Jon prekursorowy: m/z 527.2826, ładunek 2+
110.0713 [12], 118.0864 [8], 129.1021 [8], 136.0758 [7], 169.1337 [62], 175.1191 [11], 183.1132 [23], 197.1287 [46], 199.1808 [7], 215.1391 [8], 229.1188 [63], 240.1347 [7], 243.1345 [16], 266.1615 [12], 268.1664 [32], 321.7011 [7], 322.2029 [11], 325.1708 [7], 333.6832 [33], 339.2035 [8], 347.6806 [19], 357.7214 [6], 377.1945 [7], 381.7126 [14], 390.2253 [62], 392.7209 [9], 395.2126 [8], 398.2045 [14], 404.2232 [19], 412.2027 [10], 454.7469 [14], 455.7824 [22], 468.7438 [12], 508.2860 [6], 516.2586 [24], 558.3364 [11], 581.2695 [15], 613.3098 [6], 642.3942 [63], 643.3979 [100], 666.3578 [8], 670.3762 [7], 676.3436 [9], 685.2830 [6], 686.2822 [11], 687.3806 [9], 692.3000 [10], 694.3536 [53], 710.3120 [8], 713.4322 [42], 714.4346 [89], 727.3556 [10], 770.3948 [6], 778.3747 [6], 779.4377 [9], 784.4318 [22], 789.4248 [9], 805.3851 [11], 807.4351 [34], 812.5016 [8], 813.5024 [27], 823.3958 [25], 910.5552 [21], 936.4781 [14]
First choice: HKEGELLEV [98%]
Calculated monoisotopic mass: 1052.5502 Da
Error: +0.4 ppm
Share of listed intensity explained: 25%
Backbone bonds with an ion: 5 of 8
Protein: Ribosome-recycling factor (frr, P9WGY1)
Location: 177-185
Observed mass: 1052.551 Da
Order not fixed by the main ion series: H1-K2, E3-E5
Annotated peaks:
m/z 118.0864: y1
m/z 266.1615: b2
m/z 581.2695: b5
m/z 694.3536: b6
m/z 347.6806: b6 2+
m/z 807.4351: b7
m/z 404.2232: b7 2+
m/z 936.4781: b8
m/z 468.7438: b8 2+
m/z 229.1188: y2-H2O
m/z 770.3948: y7-H2O
m/z 377.1945: b3-H2O
m/z 676.3436: b6-H2O
m/z 789.4248: b7-H2O
m/z 395.2126: b7-H2O 2+
m/z 666.3578: a6
m/z 779.4377: a7
m/z 110.0713: imm(H)
Probable co-eluting peptide: RFPDPNAPEAQAIR, charge 3, m/z 527.94; its peaks: y1 175.1191, b4 516.2586, y5 558.3364, b5 613.3098, y6 687.3806, b6 727.3556, y7 784.4318

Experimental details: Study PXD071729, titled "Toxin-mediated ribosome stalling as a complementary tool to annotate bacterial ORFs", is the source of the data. Biological source: Mycobacterium tuberculosis H37Rv. Peptides were produced with trypsin as the protease. Mass spectrometer: Orbitrap Eclipse.